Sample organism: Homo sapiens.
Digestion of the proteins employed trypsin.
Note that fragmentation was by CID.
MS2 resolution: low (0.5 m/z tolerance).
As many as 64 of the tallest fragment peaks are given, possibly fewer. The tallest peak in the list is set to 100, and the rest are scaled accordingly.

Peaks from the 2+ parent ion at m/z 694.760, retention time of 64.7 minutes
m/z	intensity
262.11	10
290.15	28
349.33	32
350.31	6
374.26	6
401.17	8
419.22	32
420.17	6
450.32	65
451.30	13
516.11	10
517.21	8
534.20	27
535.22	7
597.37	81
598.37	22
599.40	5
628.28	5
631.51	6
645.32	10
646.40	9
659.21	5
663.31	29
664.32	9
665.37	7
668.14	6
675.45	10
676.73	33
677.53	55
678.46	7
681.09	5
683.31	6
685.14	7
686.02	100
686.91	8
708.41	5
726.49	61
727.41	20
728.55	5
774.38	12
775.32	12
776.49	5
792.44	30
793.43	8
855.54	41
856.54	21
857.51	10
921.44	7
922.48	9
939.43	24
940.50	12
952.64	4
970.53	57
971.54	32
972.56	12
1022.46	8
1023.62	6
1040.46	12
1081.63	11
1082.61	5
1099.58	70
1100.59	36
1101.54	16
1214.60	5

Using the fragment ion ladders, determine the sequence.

Precursor neutral mass is 1387.505 Da (m/z 694.760, charge state 2+).

y ladder, starting at 19.018 for water plus a proton, read from the C-terminus:
y? 349.33: +330.31 = a gap, left open
y? 450.32: +100.99 = T
y? 597.37: +147.05 = F
y? 726.49: +129.12 = E
y? 855.54: +129.05 = E
y? 970.53: +114.99 = D
y? 1099.58: +129.05 = E
From the last y ion to the intact peptide (MH+): 288.93 = a gap that could be C(+57.02) + E

b ions read from the N-terminal end; the starting point is a proton (1.007):
b2 290.15: +289.14 = a gap that could be C(+57.02) + E
b3 419.22: +129.07 = E
b4 534.20: +114.98 = D
b5 663.31: +129.11 = E
b6 792.44: +129.13 = E
b7 939.43: +146.99 = F
b8 1040.46: +101.03 = T
b? 1214.60: +174.14 = possibly S + S
Last b ion to MH+ minus water: 155.90 = R

That gives <289.14>EDEEFT<174.14>R; these steps do not settle the rest.

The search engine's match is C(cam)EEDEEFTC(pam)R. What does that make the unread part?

289.14 = C(cam)E (calculated 289.073)
174.14 = C(pam) (calculated 174.046)
Total: 1387.502 Da calculated, 1387.505 Da from the precursor.

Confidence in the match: 0.90
Annotation:
- 262.11: a2
- 290.15: b2
- 349.33: y2
- 350.31: y2+i
- 401.17: b3-H2O
- 419.22: b3
- 420.17: b3+i
- 450.32: y3
- 451.30: y3+i
- 516.11: b4-H2O
- 534.20: b4
- 535.22: b4+i
- 597.37: y4
- 598.37: y4+i
- 645.32: b5-H2O
- 663.31: b5
- 664.32: b5+i
- 686.02: precursor-H2O(2+)
- 708.41: y5-H2O
- 726.49: y5
- 727.41: y5+i
- 774.38: b6-H2O
- 792.44: b6
- 793.43: b6+i
- 855.54: y6
- 856.54: y6+i
- 921.44: b7-H2O
- 939.43: b7
- 940.50: b7+i
- 952.64: y7-H2O
- 970.53: y7
- 971.54: y7+i
- 1022.46: b8-H2O
- 1023.62: b8-H2O+i
- 1040.46: b8
- 1081.63: y8-H2O
- 1099.58: y8
- 1100.59: y8+i
- 1214.60: b9